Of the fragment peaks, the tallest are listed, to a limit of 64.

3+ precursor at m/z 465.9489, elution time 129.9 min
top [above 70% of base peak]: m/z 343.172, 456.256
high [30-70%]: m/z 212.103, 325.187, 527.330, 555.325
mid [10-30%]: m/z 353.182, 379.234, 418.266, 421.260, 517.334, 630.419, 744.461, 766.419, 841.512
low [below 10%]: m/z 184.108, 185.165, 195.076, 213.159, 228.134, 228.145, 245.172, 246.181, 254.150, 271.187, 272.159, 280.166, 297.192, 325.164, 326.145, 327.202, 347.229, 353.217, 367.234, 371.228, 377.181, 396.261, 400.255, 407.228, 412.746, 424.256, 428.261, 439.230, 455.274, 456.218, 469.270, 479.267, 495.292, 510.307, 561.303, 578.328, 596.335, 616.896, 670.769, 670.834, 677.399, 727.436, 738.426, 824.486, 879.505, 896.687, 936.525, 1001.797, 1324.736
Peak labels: 246.181 -> y2; 347.229 -> y3; 418.266 -> y4; 517.334 -> y5; 630.419 -> y6; 744.461 -> y7; 841.512 -> y8; 421.260 -> y8++; 228.145 -> b2; 343.172 -> b3; 456.256 -> b4; 555.325 -> b5; 766.419 -> b7; 879.505 -> b8; 400.255 -> y4-H2O; 727.436 -> y7-NH3; 824.486 -> y8-NH3; 412.746 -> y8-NH3++; 325.164 -> b3-H2O; 326.145 -> b3-NH3; 439.230 -> b4-NH3; 428.261 -> a4; 527.330 -> a5; 738.426 -> a7; 184.108 -> int PN-CO; 185.165 -> int LV-CO; 212.103 -> int PN; 213.159 -> int LV; 228.134 -> int NL; 254.150 -> int VAT-H2O; 272.159 -> int VAT; 325.187 -> int PNL; 327.202 -> int NLV; 371.228 -> int VATV; 424.256 -> int LVPN; 495.292 -> int PNLVA
Putative IDs:
1) RADLVPNLVATVK: 99%
Monoisotopic mass: 1394.8245 Da
Precursor mass error: +0.2 ppm
Intensity explained: 85%
Bonds covered: 10 of 12
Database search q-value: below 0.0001
From protein: LemA family protein (CT1790.1, Q4W537)
Precursor neutral mass: 1394.825 Da

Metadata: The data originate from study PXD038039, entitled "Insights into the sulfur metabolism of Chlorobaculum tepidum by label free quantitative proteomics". The origin of the sample is Chlorobaculum tepidum TLS. Sample conditions: material: whole cell lysate; time: 40 hours post incubation. Digestion protease: trypsin. Fragmentation was carried out by HCD.